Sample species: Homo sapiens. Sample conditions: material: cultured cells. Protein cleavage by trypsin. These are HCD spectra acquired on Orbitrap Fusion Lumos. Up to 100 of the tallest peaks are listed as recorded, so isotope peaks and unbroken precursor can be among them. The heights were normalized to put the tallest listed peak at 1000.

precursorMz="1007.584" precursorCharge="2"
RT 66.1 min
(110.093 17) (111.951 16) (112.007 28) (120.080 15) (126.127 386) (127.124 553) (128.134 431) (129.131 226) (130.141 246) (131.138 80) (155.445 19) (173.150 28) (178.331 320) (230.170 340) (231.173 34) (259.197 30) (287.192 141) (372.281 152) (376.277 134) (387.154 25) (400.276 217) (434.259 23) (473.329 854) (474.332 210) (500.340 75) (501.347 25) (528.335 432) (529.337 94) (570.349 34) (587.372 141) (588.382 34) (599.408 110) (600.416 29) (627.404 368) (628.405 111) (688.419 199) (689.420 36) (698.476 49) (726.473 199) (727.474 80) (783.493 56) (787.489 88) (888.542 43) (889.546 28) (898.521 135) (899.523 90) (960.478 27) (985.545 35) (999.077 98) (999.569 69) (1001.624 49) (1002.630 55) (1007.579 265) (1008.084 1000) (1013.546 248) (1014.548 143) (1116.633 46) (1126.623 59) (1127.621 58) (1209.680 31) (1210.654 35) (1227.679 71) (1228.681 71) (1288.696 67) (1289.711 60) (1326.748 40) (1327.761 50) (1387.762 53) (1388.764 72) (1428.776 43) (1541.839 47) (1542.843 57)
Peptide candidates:
- (+229.16)-GIQVVGDDLTVTNPK(+229.16)	secure
Modified residues: a TMT 6/10/11-plex tag on the N-terminus and a TMT 6/10/11-plex tag on K15
Elemental formula: C83[13C]8H154N20[15N]2O28
Monoisotopic mass: 2013.1512 Da
Taxon: Homo sapiens
Cleavage: one end was not made by the enzyme
Residues whose order the peaks leave open: none
Assignments: reporter 126.127, reporter 127.124, reporter 128.134, reporter 129.131, reporter 130.141, reporter 131.138, intact tag 230.170, intact tag isotope 231.173, a1 259.197, b1 287.192, a2 372.281, y1 376.277, VGDD internal 387.154, b2 400.276, y2 473.329, y2 isotope 474.332, a3 500.340, a3 isotope 501.347, b3 528.335, b3 isotope 529.337, y3-NH3 570.349, y3 587.372, a4 599.408, a4 isotope 600.416, b4 627.404, b4 isotope 628.405, y4 688.419, y4 isotope 689.420, a5 698.476, b5 726.473, b5 isotope 727.474, b6 783.493, y5 787.489, y6 888.542, y6 isotope 889.546, b7 898.521, b7 isotope 899.523, precursor-NH3++ 999.077, y7 1001.624, y7 isotope 1002.630, precursor++ 1007.579, b8 1013.546, b8 isotope 1014.548, b9 1126.623, b9 isotope 1127.621, b10-H2O 1209.680, b10-NH3 1210.654, b10 1227.679, b10 isotope 1228.681, y10 1288.696, y10 isotope 1289.711, b11 1326.748, b11 isotope 1327.761, y11 1387.762, y11 isotope 1388.764, b13 1541.839, b13 isotope 1542.843